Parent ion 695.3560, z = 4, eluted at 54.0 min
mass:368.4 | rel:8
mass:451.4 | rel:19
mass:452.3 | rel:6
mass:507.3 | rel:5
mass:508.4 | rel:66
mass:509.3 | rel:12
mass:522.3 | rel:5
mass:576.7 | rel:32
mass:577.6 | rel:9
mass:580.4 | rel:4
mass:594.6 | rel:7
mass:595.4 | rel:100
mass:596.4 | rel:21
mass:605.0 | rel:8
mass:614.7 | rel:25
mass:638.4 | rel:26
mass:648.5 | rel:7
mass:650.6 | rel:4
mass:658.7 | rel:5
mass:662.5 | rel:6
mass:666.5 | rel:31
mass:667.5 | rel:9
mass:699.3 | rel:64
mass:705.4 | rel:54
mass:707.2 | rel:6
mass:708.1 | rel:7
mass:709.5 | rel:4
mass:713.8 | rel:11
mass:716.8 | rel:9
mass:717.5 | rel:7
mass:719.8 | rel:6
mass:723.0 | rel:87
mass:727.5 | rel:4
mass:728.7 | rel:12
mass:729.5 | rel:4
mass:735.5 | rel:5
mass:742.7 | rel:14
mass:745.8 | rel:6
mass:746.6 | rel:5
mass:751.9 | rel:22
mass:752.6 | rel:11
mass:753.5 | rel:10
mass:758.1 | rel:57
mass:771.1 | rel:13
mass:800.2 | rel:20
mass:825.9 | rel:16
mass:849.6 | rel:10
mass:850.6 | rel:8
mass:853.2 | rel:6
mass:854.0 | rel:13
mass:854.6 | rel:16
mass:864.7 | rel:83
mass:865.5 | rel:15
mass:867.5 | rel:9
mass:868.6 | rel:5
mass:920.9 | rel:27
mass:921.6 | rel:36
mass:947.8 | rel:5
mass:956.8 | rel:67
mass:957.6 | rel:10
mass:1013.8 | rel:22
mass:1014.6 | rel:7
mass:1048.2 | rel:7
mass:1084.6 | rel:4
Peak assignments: y1 451.4, y1 isotope 452.3, y2 508.4, y2 isotope 509.3, b12^3+ 576.7, y3 595.4, y3 isotope 596.4, b14^3+ 638.4, y4 666.5, y4 isotope 667.5, b16^3+ 705.4, y5-18 735.5, b10^2+ 742.7, b18^3+ 758.1, b11^2+ 800.2, y6-18 849.6, b12^2+ 864.7, y6 867.5, y6 isotope 868.6, b13^2+ 920.9, b14^2+ 956.8, b15^2+ 1013.8
Proposed sequence: [iTRAQ8plex]-HAEQERDELADEIANSASGK[iTRAQ8plex], probability 0.99
Mods: an iTRAQ 8-plex tag on the N-terminus and an iTRAQ 8-plex tag on K20 | Theoretical neutral mass: 2777.4041 Da | Explained intensity: 57% | Bonds covered: 10 of 19 | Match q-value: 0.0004 | Source protein: Myosin-10 (Myh10, Q9JLT0) | Position in protein: 1705-1724 | Neutral mass: 2777.395 Da | Stretches of unproven order: H1-A10

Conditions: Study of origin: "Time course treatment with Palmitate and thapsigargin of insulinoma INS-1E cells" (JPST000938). The biological source of the sample is Rattus rattus. Sample conditions: material: INS-1E insulinoma cells; strain: INS-1E. Digested with trypsin. Fragmentation: CID; instrument: LTQ Orbitrap Velos. Fragment masses are of low resolution, good to about 0.5 m/z.